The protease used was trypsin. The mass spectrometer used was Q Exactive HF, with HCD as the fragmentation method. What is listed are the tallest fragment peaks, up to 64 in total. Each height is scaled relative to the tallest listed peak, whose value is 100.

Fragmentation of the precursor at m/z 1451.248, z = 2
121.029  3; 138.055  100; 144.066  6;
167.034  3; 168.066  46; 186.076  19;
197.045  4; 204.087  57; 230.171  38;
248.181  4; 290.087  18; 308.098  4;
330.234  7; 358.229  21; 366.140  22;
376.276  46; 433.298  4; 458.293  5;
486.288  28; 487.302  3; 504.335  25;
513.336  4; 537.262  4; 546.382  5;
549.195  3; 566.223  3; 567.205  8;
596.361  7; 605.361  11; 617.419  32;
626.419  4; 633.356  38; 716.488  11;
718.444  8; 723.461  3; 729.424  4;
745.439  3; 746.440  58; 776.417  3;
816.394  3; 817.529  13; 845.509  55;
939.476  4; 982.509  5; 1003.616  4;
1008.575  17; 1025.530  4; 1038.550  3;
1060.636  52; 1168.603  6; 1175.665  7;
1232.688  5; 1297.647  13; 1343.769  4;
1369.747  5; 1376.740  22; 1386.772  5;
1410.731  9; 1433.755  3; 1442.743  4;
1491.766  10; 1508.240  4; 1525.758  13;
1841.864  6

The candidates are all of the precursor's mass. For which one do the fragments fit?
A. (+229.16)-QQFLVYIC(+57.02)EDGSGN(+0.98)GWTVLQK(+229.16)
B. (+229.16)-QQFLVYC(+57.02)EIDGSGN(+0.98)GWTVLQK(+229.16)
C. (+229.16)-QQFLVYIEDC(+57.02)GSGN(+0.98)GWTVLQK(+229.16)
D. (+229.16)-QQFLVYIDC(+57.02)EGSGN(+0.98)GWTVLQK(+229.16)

Answer B: (+229.16)-QQFLVYC(+57.02)EIDGSGN(+0.98)GWTVLQK(+229.16). Matched b and y ions by option: 20 for A, 22 for B, 18 for C and 18 for D.

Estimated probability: 99%
Ion assignments: b4 = 746.440, b5 = 845.509, y7 = 1060.636, y1 = 376.276, intact tag = 230.171, b3 = 633.356, y3 = 617.419, b2 = 486.288, y2 = 504.335, y11 = 1376.740, b1 = 358.229, b6 = 1008.575, y5 = 817.529, b10 = 1525.758, b8 = 1297.647, y4 = 716.488, a3 = 605.361, y12 = 1491.766, b9 = 1410.731, a4 = 718.444, a1 = 330.234, y8 = 1175.665, b7 = 1168.603, b14 = 1841.864, a2 = 458.293, y9 = 1232.688, precursor-NH3++ = 1442.743, y6 = 1003.616